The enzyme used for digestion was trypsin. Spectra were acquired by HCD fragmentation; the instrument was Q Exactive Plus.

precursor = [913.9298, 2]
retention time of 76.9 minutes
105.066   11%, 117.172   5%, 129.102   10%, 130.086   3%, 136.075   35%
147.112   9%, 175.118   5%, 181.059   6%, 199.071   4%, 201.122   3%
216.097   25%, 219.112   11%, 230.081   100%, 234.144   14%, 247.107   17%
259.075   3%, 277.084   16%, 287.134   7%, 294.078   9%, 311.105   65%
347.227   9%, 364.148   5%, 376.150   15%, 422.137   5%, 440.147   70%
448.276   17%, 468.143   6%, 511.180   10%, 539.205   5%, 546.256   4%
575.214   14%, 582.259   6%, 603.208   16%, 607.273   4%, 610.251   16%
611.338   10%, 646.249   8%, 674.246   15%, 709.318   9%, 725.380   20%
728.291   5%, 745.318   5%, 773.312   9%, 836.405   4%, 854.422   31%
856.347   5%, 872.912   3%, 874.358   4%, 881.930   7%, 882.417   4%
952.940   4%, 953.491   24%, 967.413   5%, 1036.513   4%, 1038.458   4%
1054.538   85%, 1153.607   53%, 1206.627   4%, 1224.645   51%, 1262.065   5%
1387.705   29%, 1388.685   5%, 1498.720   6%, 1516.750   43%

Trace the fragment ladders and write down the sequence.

The precursor sits at m/z 913.9298 with charge 2+, so the neutral mass is 1825.845 Da.

The y ladder begins at 19.018 (water plus a proton) and is read from the C-terminus:
y1 147.112: +128.094 = K
y2 234.144: +87.032 = S
y3 347.227: +113.083 = L/I
y4 448.276: +101.049 = T
y5 611.338: +163.062 = Y
y6 725.380: +114.042 = N
y7 854.422: +129.042 = E
y8 953.491: +99.069 = V
y9 1054.538: +101.047 = T
y10 1153.607: +99.069 = V
y11 1224.645: +71.038 = A
y12 1387.705: +163.060 = Y
y13 1516.750: +129.045 = E
From the last y ion to the intact peptide (MH+): 310.10 = a gap, perhaps M(+15.99) + Y

b series, N-terminal residue first, counted from a proton (1.007):
b2 311.105: +310.098 = a gap, perhaps M(+15.99) + Y
b3 440.147: +129.042 = E
b4 603.208: +163.061 = Y
b5 674.246: +71.038 = A
b6 773.312: +99.066 = V
b7 874.358: +101.046 = T

Reading, N- to C-terminus: (310.098 Da)EYAVTVENYTLSK (unresolved stretches are given as masses). Leu and Ile weigh the same, so both are written L.

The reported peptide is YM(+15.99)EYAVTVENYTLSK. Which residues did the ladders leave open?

310.098 = YM(+15.99) (calculated 310.099)
Whole peptide: calculated 1825.844 Da, measured 1825.845.

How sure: 0.99
Assigned peaks: 129.102 (y1-18), 130.086 (y1-17), 136.075 (imm Y), 147.112 (y1), 201.122 (int VT), 234.144 (y2), 247.107 (b2-64), 259.075 (int M(+15.99)E-18), 277.084 (int M(+15.99)E), 311.105 (b2), 347.227 (y3), 364.148 (int EYA), 376.150 (b3-64), 422.137 (b3-18), 440.147 (b3), 448.276 (y4), 511.180 (int M(+15.99)EYA), 575.214 (a4), 603.208 (b4), 610.251 (b5-64), 611.338 (y5), 646.249 (a5), 674.246 (b5), 709.318 (b6-64), 725.380 (y6), 745.318 (a6), 773.312 (b6), 836.405 (y7-18), 854.422 (y7), 856.347 (b7-18), 874.358 (b7), 881.930 (precursor-64(2+)), 953.491 (y8), 1054.538 (y9), 1153.607 (y10), 1206.627 (y11-18), 1224.645 (y11), 1387.705 (y12), 1516.750 (y13)